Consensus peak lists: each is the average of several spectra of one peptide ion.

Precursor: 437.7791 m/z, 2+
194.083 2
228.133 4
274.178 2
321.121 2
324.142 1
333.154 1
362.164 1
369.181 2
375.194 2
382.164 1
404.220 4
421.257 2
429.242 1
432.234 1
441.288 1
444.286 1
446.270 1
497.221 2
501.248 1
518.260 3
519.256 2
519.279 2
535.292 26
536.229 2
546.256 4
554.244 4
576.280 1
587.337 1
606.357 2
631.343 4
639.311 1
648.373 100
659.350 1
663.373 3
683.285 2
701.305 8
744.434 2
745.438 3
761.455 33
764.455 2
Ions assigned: {"274.18": "y2 +VR", "421.26": "y3 +F", "535.29": "y4 +N", "648.37": "y5 +L", "761.46": "y6 +I", "404.22": "y3-17", "518.26": "y4-17", "631.34": "y5-17", "744.43": "y6-17", "228.13": "internal-LN", "375.19": "internal-LNF", "519.26": "y4-17 iso1"}
Likeliest peptide: IILNFVR
Estimated confidence: 0.99
Runners-up: none
PTMs: none; Intensity explained: 77%; Residues whose order the peaks leave open: V6-R7

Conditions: The biological material was derived from Zea mays. Fragmentation = CID.